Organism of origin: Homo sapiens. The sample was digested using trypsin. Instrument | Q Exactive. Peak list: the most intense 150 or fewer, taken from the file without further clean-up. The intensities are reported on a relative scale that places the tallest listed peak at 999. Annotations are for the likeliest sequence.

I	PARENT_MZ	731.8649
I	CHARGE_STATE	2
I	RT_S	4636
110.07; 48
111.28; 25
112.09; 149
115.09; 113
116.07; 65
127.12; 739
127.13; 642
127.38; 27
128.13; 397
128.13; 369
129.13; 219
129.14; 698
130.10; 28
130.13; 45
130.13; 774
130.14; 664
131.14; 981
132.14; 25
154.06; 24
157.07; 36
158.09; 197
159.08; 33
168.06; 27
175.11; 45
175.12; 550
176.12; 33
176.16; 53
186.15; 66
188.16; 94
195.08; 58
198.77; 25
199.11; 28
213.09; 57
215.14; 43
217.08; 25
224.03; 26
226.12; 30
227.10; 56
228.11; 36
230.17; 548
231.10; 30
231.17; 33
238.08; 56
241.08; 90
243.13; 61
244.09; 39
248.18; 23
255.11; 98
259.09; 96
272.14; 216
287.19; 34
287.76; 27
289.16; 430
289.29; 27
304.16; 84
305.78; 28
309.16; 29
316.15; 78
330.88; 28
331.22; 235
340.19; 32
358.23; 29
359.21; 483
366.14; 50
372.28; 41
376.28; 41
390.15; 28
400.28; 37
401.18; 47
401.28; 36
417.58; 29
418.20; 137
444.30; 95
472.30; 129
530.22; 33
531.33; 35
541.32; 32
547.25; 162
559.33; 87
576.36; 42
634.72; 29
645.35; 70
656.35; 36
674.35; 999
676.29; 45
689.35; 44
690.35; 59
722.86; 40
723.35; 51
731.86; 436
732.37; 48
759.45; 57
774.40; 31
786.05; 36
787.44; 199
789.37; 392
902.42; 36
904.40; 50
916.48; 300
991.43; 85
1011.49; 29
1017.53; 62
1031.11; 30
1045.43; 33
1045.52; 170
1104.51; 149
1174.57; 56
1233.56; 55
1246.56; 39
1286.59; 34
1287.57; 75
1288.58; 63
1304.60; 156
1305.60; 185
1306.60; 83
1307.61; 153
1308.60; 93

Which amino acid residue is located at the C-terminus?
R, arginine.

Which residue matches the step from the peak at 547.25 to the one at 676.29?
Gap 129.04: glutamate (E), residue mass 129.04.

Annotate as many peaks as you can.
y1	175.12
y2	289.16
y3	418.20
y4	547.25
y5	676.29
y6	789.37
y7	904.40
y8	991.43
y9	1104.51
b1	359.21
b2	472.30
b3	559.33
b4	674.35
b5	787.44
b6	916.48
b7	1045.52
b8	1174.57
y1-NH3	158.09
y2-NH3	272.14
y3-NH3	401.18
y4-NH3	530.22
b3-H2O	541.32
b4-H2O	656.35
a1	331.22
a2	444.30
a3	531.33
a5	759.45
a7	1017.53
precursor-H2O(2+)	722.86
precursor-NH3(2+)	723.35
precursor(2+)	731.86
LE-CO internal	215.14
EE-CO internal	231.10
EE-H2O internal	241.08
LE internal	243.13
EN internal	244.09
EE internal	259.09
LSD internal	316.15
immonium R-NH3	112.09
whole tag	230.17
reporter	127.12
reporter	127.13
reporter	128.13
reporter	128.13
reporter	129.13
reporter	129.14
reporter	130.13
reporter	130.13
reporter	130.14
reporter	131.14
reporter iso1	132.14
y1 iso1	176.12
whole tag iso1	231.17
precursor(2+) iso1	732.37

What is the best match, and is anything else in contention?
(+229.16)-ELSDLEEENR
Estimated probability: 99%

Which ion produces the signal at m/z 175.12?
Peak m/z 175.12 -> y1: the last residue (R), charge 1+.

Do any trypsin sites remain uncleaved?
The peptide contains none.